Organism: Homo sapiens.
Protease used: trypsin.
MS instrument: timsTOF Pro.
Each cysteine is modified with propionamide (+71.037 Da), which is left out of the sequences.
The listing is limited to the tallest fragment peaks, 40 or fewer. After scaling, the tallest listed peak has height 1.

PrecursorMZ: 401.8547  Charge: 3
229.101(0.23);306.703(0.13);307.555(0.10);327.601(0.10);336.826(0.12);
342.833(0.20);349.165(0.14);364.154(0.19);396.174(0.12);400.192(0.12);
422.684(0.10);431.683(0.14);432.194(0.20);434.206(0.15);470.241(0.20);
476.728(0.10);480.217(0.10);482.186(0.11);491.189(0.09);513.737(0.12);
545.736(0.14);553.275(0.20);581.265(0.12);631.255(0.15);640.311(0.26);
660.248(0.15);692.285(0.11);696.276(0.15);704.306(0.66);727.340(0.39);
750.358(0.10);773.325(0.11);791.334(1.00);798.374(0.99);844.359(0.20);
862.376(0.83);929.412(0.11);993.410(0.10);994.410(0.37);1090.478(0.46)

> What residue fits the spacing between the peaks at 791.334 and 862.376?
The gap amounts to 71.042; the matching residue is alanine (A) at residue mass 71.037.

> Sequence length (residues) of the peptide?
11 residues.

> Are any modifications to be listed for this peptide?
Yep: oxidation on M7.

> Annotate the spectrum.
470.241	y4
704.306	y6
791.334	y7
396.174	y7^2
862.376	y8
431.683	y8^2
993.410	y9
1090.478	y10
545.736	y10^2
553.275	y5-CH4SO
640.311	y6-CH4SO
727.340	y7-CH4SO
773.325	y7-H2O
798.374	y8-CH4SO
844.359	y8-H2O
422.684	y8-H2O^2
929.412	y9-CH4SO
513.737	y10-CH4SO^2
229.101	PM internal

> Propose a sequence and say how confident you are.
LPMASSM[Oxidation]EHGK (firm)